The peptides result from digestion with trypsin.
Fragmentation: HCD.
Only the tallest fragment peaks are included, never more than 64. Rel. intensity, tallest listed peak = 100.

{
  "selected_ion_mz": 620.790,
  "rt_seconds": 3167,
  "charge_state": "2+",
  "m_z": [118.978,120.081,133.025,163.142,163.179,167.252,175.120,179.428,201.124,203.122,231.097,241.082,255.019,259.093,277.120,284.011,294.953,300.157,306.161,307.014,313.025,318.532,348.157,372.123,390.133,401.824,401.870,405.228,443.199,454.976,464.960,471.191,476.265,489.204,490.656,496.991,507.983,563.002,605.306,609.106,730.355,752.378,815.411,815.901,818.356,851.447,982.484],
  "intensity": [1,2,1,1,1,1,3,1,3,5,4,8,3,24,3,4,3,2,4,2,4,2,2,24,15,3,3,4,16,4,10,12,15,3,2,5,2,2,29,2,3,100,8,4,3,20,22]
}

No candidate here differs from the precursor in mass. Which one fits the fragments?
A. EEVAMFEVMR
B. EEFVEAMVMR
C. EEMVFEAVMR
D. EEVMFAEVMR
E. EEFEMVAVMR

C (EEMVFEAVMR). A count of matched b and y ions gives 5 for A, 5 for B, 11 for C, 8 for D and 6 for E.

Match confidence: 0.99
Fragment assignments: [(175.120, "y1 +R"), (306.161, "y2 +M"), (405.228, "y3 +V"), (476.265, "y4 +A"), (605.306, "y5 +E"), (752.378, "y6 +F"), (851.447, "y7 +V"), (982.484, "y8 +M"), (259.093, "b2 +EE"), (390.133, "b3 +M"), (489.204, "b4 +V"), (241.082, "b2-H2O"), (372.123, "b3-H2O"), (471.191, "b4-H2O"), (231.097, "a2"), (277.120, "internal FE"), (300.157, "internal EAV"), (348.157, "internal FEA"), (120.081, "imm F")]